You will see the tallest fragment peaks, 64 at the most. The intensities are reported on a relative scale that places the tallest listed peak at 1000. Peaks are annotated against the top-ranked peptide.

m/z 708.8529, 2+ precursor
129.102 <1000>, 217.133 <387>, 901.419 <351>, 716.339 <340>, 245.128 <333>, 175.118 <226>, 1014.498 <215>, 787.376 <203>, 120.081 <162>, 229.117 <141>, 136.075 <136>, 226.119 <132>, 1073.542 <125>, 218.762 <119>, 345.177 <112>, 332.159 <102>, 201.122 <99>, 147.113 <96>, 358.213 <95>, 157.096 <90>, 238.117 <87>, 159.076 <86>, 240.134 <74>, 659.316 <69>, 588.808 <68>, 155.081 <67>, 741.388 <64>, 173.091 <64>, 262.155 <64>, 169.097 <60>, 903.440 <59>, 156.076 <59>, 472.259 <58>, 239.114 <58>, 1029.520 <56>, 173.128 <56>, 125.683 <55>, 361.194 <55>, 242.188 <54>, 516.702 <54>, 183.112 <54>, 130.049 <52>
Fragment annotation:
- 175.118: y1+
- 659.316: y7+
- 716.339: y8+
- 787.376: y9+
- 901.419: y10+
- 1014.498: y11+
- 159.076: b2+
- 238.117: b3-H2O+
- 332.159: internal SPF
- 358.213: internal PFL
- 120.081: imm(F)
Best match: ASPFLNAGANGNGAR
How sure: 0.99
Modified residues: none | Formula: C59H93N21O20 | Theoretical neutral mass: 1415.6906 Da | Error: +0.5 ppm | Intensity explained: 33% | Cleavages seen: 7 of 14 | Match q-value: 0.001 | Order not fixed by the main ion series: A1-S2, P3-F4, A9-A14

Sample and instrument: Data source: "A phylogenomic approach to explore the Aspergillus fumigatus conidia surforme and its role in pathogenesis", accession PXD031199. Trypsin shaving of the conidial surface of four Aspergillus species (A. fumigatus, A. fischeri, A. oerlinghausenensis, A. lentulus) in resting and swollen (4 h germinated) conidia. The aim is to find surface proteins unique to A. fumigatus. Three biological replicates per species. Conditions of this sample: material: conidial surface peptides (trypsin shaving); medium: potato dextrose agar. Enzyme: trypsin. The experiment used Q Exactive HF as its mass spectrometer.